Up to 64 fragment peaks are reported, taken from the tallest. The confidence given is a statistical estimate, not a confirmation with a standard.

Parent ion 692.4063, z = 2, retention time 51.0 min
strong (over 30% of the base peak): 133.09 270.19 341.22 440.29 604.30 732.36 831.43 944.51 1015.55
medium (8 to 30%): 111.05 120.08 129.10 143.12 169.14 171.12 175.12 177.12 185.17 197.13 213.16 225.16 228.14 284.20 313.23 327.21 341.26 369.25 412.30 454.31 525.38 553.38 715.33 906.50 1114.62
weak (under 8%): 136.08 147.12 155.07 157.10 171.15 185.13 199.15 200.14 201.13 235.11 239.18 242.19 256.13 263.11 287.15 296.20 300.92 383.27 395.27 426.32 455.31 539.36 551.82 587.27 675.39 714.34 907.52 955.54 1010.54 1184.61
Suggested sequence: VGIVAIVQPGGSMR - secure, 99%
Theoretical neutral mass: 1382.7704 Da | Matched intensity: 71% | Backbone bonds with an ion: 8 of 13 | Source protein: Bifunctional purine biosynthesis protein PurH (purH, A0A2X0QCJ1) | Residues: 474-487 | Organism: Brochothrix thermosphacta | Residues whose order the peaks leave open: V1-G2, P9-M13
Labelled peaks: 831.43: y8 | 604.30: y6 | 1015.55: y10 | 270.19: b3 | 944.51: y9 | 732.36: y7 | 341.22: int IVQ | 440.29: b5 | 1114.62: y11 | 553.38: b6 | 412.30: a5 | 284.20: int IVA | 369.25: b4 | 341.26: a4 | 228.14: int VQ | 175.12: y1 | 185.17: int IV-CO | 525.38: a6 | 129.10: a2 | 171.12: int GI | 143.12: int GI-CO | 715.33: y7-NH3 | 213.16: int IV | 383.27: int VAIV | 185.13: int AI | 714.34: y7-H2O | 587.27: y6-NH3 | 242.19: a3 | 200.14: int VQ-CO | 157.10: b2

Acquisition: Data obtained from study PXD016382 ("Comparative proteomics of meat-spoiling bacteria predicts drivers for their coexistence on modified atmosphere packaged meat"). Conditions of this sample: material: bacterial cells; medium: meat simulation medium; time: exponential growth phase. The peptides result from digestion with trypsin. Instrument: Q Exactive HF-X; fragmentation: HCD.